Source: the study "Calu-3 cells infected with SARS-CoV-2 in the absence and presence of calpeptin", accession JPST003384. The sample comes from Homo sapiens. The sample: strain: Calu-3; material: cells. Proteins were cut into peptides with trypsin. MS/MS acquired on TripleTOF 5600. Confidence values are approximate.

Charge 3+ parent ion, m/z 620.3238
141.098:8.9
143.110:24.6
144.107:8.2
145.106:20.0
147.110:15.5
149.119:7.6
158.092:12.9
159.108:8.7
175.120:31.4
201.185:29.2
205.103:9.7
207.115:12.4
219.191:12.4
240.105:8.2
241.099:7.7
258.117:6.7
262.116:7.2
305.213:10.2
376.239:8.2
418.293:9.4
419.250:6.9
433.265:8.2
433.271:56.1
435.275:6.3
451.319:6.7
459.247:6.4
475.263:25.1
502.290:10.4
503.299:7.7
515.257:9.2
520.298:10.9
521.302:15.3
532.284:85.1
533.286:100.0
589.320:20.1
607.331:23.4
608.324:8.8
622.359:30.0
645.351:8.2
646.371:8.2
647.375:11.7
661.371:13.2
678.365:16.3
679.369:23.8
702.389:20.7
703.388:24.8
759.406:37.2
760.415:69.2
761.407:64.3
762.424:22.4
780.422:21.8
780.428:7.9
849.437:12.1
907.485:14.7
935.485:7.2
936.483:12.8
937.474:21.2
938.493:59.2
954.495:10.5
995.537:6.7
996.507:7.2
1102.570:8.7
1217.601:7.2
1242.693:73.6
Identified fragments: 175.120 (y1); 475.263 (y5); 532.284 (y6); 702.389 (y8); 759.406 (y9); 433.271 (b1); 520.298 (b2); 607.331 (b3); 678.365 (b4); 158.092 (y1-17); 515.257 (y6-17); 502.290 (b2-18); 589.320 (b3-18); 761.407 (b5-18); 849.437 (b6-17); 935.485 (b7-18); 262.116 (internal-FGG); 305.213 (tag ion)
Peptide: [iTRAQ8plex]-QSSATSSFGGLGGGSVR
ID confidence: 99%
Modified residues: an iTRAQ 8-plex tag on the N-terminus; Formula: C70[13C]7H127N24[15N]O28; Precursor error: +0.4 ppm; Intensity explained: 36%; Backbone bonds with an ion: 9 of 16; Species: Homo sapiens; Precursor neutral mass: 1857.950 Da; Order not fixed by the main ion series: T5-F8, G10-L11, G13-V16